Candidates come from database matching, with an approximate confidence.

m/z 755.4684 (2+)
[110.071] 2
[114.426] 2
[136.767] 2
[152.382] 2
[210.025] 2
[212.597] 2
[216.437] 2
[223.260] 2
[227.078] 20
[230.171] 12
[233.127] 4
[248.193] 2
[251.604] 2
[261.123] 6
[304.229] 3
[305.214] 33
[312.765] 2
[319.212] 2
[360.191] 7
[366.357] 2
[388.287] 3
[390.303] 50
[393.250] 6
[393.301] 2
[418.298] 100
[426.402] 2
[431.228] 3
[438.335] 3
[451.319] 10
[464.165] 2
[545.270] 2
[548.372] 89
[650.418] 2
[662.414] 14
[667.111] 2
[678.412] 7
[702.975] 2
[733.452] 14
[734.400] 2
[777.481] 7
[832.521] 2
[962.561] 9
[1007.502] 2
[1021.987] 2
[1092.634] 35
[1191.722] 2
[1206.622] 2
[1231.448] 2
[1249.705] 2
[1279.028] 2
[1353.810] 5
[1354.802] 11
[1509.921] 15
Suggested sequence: (tmtpro)-IPYVANPK(tmtpro)
Estimated confidence: 99%
Other contenders: none found
Mods: a TMTpro tag on the N-terminus and a TMTpro tag on K8; Elemental formula: C59[13C]14H118N12[15N]4O17; Theoretical neutral mass: 1508.9212 Da; Mass error: +0.7 ppm; Intensity explained: 79%; Backbone bonds with an ion: 6 of 7; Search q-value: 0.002; Neutral mass: 1508.922 Da; Order not fixed by the main ion series: P2-Y3
Annotated peaks:
[110.071] 2 ?
[114.426] 2 ?
[136.767] 2 ?
[152.382] 2 ?
[210.025] 2 ?
[212.597] 2 ?
[216.437] 2 ?
[223.260] 2 ?
[227.078] 20 ?
[230.171] 12 ?
[233.127] 4 internal-PY-CO
[248.193] 2 ?
[251.604] 2 ?
[261.123] 6 internal-PY
[304.229] 3 ?
[305.214] 33 cleaved tag
[312.765] 2 ?
[319.212] 2 ?
[360.191] 7 internal-PYV
[366.357] 2 ?
[388.287] 3 ?
[390.303] 50 a1
[393.250] 6 ?
[393.301] 2 ?
[418.298] 100 b1
[426.402] 2 ?
[431.228] 3 internal-PYVA
[438.335] 3 ?
[451.319] 10 y1
[464.165] 2 ?
[545.270] 2 internal-PYVAN
[548.372] 89 y2
[650.418] 2 a3
[662.414] 14 y3
[667.111] 2 ?
[678.412] 7 b3
[702.975] 2 ?
[733.452] 14 y4
[734.400] 2 ?
[777.481] 7 b4
[832.521] 2 y5
[962.561] 9 b6
[1007.502] 2 ?
[1021.987] 2 ?
[1092.634] 35 y7
[1191.722] 2 ?
[1206.622] 2 ?
[1231.448] 2 ?
[1249.705] 2 ?
[1279.028] 2 ?
[1353.810] 5 ?
[1354.802] 11 ?
[1509.921] 15 precursor

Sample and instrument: Peptides were produced with trypsin as the protease. MS instrument: Orbitrap Exploris 480. Charge deconvolution was applied to those fragments whose charge was readable.